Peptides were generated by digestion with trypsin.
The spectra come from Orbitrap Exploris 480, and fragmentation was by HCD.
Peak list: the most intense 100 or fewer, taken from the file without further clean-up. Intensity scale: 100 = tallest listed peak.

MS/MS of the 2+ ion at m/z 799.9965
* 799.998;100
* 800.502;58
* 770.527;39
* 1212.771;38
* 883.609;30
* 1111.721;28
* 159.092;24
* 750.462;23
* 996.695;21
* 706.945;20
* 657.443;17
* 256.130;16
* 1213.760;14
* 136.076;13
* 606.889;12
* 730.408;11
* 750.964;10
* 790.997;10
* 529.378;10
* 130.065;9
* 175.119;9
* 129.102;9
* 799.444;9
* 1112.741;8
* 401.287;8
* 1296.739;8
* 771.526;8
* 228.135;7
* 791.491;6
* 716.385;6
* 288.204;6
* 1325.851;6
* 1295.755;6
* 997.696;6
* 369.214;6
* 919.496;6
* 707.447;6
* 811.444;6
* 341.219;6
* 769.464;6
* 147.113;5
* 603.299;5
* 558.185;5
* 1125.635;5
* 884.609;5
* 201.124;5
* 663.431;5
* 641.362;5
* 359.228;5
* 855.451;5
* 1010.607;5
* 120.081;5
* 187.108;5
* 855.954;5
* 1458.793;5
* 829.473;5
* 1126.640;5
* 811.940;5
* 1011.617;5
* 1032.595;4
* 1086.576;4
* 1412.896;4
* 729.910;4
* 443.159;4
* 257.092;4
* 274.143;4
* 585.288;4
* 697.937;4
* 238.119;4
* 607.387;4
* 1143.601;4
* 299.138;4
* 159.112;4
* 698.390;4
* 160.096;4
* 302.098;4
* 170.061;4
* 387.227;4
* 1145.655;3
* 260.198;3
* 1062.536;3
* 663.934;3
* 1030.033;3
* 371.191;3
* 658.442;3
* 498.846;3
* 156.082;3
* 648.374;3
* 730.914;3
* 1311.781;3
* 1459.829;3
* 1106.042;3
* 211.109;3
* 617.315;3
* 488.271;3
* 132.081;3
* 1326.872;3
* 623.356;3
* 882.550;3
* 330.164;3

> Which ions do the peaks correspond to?
a2	159.11
y1	175.12
b2	187.11
internal SL	201.12
b3-H2O	256.13
b3	274.14
y2	288.20
internal LTD	330.16
a4	359.23
b4-H2O	369.21
b4	387.23
y3	401.29
b5	488.27
y8²⁺	498.85
y4	529.38
b6-H2O	585.29
b6	603.30
y10²⁺	606.89
y10²⁺ isotope	607.39
y5	657.44
y5 isotope	658.44
y11²⁺	663.43
y11²⁺ isotope	663.93
y12-H2O²⁺	697.94
y12²⁺	706.95
y12²⁺ isotope	707.45
b7	716.39
y13²⁺	750.46
y13²⁺ isotope	750.96
y6	770.53
y6 isotope	771.53
p-H2O²⁺	791.00
p-H2O²⁺ isotope	791.49
p²⁺	800.00
p²⁺ isotope	800.50
b8	829.47
y7	883.61
y7 isotope	884.61
y8	996.70
y8 isotope	997.70
y9	1111.72
y10	1212.77
b12	1311.78
y11	1325.85
y12	1412.90

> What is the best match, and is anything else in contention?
{"VSSLTDLILQKLLR": 0.99}

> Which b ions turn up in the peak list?
b2, b3, b4, b5, b6, b7, b8 and b12.

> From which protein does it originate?
Nucleotide modification associated domain-containing protein (Celly_2321, F0RGF0, Cellulophaga lytica), residues 128 to 141.